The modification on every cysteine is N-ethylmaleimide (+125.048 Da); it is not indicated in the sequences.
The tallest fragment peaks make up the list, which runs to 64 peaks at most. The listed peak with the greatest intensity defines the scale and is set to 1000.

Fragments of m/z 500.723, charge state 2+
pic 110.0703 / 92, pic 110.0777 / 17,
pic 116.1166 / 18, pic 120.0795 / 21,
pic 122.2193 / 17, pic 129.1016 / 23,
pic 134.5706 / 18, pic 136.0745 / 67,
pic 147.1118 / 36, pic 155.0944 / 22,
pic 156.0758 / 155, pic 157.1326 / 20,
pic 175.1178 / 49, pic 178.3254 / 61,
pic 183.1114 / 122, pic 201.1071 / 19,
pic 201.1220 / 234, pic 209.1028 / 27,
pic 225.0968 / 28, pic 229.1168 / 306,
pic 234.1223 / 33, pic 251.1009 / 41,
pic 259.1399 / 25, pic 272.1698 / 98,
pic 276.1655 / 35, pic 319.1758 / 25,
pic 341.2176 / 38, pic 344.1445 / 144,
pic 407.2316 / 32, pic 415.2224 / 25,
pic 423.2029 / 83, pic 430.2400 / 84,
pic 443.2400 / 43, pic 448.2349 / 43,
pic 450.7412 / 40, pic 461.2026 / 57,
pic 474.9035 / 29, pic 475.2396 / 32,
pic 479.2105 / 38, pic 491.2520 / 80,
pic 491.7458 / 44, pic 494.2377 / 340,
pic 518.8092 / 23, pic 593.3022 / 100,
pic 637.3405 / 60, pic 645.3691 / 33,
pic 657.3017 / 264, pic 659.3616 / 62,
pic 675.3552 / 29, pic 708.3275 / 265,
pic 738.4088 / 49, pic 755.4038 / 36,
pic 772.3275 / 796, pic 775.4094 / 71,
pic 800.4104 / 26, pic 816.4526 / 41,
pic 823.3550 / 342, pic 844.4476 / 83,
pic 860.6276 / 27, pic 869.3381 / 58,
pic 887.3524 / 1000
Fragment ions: y1 at 175.1178, y2 at 276.1655, y3 at 423.2029, y4 at 494.2377, y5 at 657.3017, y6 at 772.3275, y7 at 887.3524, b2 at 229.1168, b3 at 344.1445, y2-NH3 at 259.1399, y4-CH4SO at 430.2400, y5-CH4SO at 593.3022, y6-CH4SO at 708.3275, y7-CH4SO at 823.3550, y7-H2O at 869.3381, a2 at 201.1220, Y immonium at 136.0745
Rank 1: IDDYAM[Oxidation]TR
Probability correct: 0.99
Runners-up: n/a
Modifications: oxidation on M6; Formula: C41H65N11O16S; Theoretical neutral mass: 999.4331 Da; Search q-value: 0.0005; Precursor neutral mass: 999.431 Da; Order not fixed by the main ion series: none

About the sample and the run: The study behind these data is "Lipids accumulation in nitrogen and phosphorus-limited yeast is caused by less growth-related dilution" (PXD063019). The study covers Yarrowia lipolytica and Rhodotorula toruloides. Sample conditions: strain: IFO0880; material: cells; method: label-free data-dependent acquisition, Orbitrap Fusion Lumos. Enzymatic digestion was performed using trypsin. Fragmentation method: HCD.